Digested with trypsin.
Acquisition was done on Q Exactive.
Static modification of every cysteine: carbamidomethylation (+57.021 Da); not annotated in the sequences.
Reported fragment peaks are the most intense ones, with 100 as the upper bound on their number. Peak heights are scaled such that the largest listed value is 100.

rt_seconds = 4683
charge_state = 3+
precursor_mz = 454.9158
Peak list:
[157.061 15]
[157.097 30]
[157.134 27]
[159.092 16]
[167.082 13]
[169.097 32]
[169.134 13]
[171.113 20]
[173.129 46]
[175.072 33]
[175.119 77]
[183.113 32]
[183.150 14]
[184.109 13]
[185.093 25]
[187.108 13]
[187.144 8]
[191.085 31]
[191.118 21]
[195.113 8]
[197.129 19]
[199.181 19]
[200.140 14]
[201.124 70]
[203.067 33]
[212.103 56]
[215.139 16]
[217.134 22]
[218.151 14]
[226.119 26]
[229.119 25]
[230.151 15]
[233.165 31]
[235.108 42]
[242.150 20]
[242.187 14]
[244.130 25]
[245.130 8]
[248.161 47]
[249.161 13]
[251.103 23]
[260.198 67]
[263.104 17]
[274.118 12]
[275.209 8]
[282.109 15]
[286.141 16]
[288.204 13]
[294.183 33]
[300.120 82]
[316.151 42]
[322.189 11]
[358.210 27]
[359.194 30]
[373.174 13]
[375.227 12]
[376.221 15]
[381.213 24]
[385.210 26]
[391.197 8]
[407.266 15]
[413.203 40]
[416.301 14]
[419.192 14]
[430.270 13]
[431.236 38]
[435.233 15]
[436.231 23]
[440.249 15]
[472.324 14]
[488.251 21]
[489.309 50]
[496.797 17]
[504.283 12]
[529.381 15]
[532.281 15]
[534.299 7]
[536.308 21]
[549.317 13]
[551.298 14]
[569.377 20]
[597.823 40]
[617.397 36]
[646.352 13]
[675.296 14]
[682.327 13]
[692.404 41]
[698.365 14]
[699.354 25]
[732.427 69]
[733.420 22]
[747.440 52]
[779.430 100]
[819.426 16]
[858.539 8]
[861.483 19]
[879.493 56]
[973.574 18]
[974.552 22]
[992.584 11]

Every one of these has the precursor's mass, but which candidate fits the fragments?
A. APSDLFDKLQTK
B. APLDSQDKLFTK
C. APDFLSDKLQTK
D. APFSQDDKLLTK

Answer: A

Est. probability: 0.99
Fragment ions:
169.097: b2+
230.151: y2-H2O+
248.161: y2+
282.109: internal PSD-H2O
300.120: internal PSD
316.151: internal SDL
358.210: y3-H2O+
359.194: y3-NH3+
376.221: y3+
391.197: internal FDK
413.203: internal PSDL
431.236: y11+++
440.249: y7++
489.309: y4+
496.797: y8++
504.283: internal LFDK
597.823: y10++
617.397: y5+
646.352: y11++
675.296: internal PSDLFD
732.427: y6+
861.483: y7-H2O+
879.493: y7+
974.552: y8-H2O+
992.584: y8+